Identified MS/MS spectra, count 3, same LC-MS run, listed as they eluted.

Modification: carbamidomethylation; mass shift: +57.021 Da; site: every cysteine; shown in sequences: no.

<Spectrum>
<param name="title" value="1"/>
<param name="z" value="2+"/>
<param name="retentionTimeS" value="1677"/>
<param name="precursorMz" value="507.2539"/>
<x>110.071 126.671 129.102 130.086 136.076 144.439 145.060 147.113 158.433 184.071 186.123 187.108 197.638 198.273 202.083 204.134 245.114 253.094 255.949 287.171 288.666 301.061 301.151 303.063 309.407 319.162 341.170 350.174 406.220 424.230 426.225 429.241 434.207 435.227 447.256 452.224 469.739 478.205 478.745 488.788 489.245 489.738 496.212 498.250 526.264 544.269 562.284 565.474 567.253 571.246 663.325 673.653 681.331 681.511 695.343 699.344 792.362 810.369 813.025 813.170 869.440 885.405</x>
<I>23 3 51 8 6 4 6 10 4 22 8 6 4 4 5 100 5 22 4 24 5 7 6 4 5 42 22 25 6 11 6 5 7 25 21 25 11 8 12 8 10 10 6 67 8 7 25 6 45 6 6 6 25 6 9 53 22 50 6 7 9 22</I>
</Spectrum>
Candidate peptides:
- GSGLHDKN[Deamidated]GK - 99%
Chemical formula: C41H68N14O16 | Theoretical neutral mass: 1012.4938 Da | Intensity explained: 80% | Protein: Serine/threonine-protein kinase VRK1 (VRK1, Q99986)
Ion assignments: 110.071 -> immonium H; 129.102 -> y1-H2O; 130.086 -> y1-NH3; 145.060 -> b2; 147.113 -> y1; 184.071 -> b3-H2O; 186.123 -> y2-H2O; 187.108 -> y2-NH3; 202.083 -> b3; 204.134 -> y2; 253.094 -> internal HD; 301.151 -> y3-H2O; 319.162 -> y3; 341.170 -> y6-H2O 2+; 350.174 -> y6 2+; 424.230 -> a5; 426.225 -> y8-H2O 2+; 434.207 -> b9 2+; 435.227 -> y8 2+; 447.256 -> y4; 452.224 -> b5; 469.739 -> y9-H2O 2+; 478.745 -> y9 2+; 496.212 -> internal HDKN[Deamidated]; 498.250 -> parent-H2O 2+; 544.269 -> y5-H2O; 562.284 -> y5; 567.253 -> b6; 681.331 -> y6-H2O; 695.343 -> b7; 699.344 -> y6; 792.362 -> b8-H2O; 810.369 -> b8; 869.440 -> y8

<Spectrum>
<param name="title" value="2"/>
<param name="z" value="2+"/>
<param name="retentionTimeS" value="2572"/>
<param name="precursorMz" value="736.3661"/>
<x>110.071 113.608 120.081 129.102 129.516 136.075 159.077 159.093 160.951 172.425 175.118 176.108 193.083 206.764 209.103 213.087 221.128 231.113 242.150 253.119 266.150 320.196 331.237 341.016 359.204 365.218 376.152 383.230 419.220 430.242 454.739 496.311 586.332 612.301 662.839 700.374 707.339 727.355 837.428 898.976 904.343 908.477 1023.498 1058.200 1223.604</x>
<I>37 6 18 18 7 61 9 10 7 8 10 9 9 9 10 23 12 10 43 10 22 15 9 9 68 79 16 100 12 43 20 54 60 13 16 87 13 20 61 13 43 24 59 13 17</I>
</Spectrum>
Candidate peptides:
- FTSIDAHNGVAPSR - 99%
Chemical formula: C63H98N20O21 | Theoretical neutral mass: 1470.7215 Da | Intensity explained: 48% | Protein: Serine/threonine-protein kinase VRK1 (VRK1, Q99986)
Ion assignments: 110.071 -> immonium H; 120.081 -> immonium F; 175.118 -> y1; 209.103 -> internal AH; 221.128 -> a2; 231.113 -> b2-H2O; 359.204 -> y3; 419.220 -> y8 2+; 430.242 -> y4; 454.739 -> y9 2+; 586.332 -> y6; 662.839 -> y13 2+; 700.374 -> y7; 727.355 -> parent-H2O 2+; 837.428 -> y8; 908.477 -> y9; 1023.498 -> y10; 1223.604 -> y12

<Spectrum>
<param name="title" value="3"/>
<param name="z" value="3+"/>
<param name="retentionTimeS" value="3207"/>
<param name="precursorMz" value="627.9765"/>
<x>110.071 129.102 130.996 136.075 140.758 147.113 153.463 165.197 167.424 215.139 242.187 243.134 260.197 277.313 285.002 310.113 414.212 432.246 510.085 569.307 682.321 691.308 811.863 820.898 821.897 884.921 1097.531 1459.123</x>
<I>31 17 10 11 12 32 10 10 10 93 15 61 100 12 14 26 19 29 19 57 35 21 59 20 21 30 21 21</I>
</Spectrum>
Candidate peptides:
- LEYIHEHEYVHGDIK - 99%
Chemical formula: C86H124N22O26 | Theoretical neutral mass: 1880.9057 Da | Intensity explained: 78% | Protein: Serine/threonine-protein kinase VRK1 (VRK1, Q99986)
Ion assignments: 110.071 -> immonium H; 129.102 -> y1-H2O; 136.075 -> immonium Y; 147.113 -> y1; 215.139 -> a2; 242.187 -> y2-H2O; 243.134 -> b2; 260.197 -> y2; 310.113 -> internal HGD; 414.212 -> internal YIH; 432.246 -> y4; 569.307 -> y5; 682.321 -> y11 2+; 811.863 -> b13 2+; 884.921 -> y14 2+; 1097.531 -> y9

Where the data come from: Derived from Homo sapiens. The spectra were recorded with HCD fragmentation.